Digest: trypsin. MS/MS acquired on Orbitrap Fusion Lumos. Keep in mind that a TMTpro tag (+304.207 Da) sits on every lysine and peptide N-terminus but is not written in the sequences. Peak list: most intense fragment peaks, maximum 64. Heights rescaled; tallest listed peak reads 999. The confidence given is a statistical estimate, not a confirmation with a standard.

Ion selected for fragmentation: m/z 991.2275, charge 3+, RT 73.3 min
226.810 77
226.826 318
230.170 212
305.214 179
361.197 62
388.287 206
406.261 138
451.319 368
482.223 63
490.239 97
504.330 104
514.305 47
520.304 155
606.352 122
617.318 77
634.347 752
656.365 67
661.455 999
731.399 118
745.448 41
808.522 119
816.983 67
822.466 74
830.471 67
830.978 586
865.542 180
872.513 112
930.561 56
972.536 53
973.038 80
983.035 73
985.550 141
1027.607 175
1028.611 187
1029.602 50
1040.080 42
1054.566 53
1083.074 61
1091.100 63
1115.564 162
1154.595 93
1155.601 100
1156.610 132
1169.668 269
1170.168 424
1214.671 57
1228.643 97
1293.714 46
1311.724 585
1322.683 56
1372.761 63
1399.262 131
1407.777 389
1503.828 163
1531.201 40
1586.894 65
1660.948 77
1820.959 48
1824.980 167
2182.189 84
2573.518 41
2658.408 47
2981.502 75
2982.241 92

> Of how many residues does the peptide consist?
A total of 19 residues.

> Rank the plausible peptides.
* TNNPPSAQ[Deamidated]IKPGEYGFPLK, probability 0.95

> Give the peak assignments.
cleaved tag: 305.214
b1+: 406.261
y1+: 451.319
int. PPSAQ[Deamidated]: 482.223
b2+: 520.304
a3+: 606.352
b3-NH3+: 617.318
b3+: 634.347
y9++: 656.365
y3+: 661.455
b4+: 731.399
y4+: 808.522
b10-NH3++: 822.466
b10++: 830.978
y5+: 865.542
y10++: 872.513
int. PSAQ[Deamidated]IK: 930.561
b13++: 972.536
b13++ 13C: 973.038
prec-NH3+++: 985.550
y6+: 1028.611
b8+: 1115.564
y16++: 1169.668
y16++ 13C: 1170.168
y8+: 1214.671
b9+: 1228.643
y9-H2O+: 1293.714
y9+: 1311.724
b10+: 1660.948

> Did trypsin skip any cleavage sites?
No.

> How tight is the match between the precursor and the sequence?
Error in ppm: -1.0 (calculated m/z 991.2285).

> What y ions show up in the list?
y1, y3, y4, y5, y6, y8, y9, y10 and y16.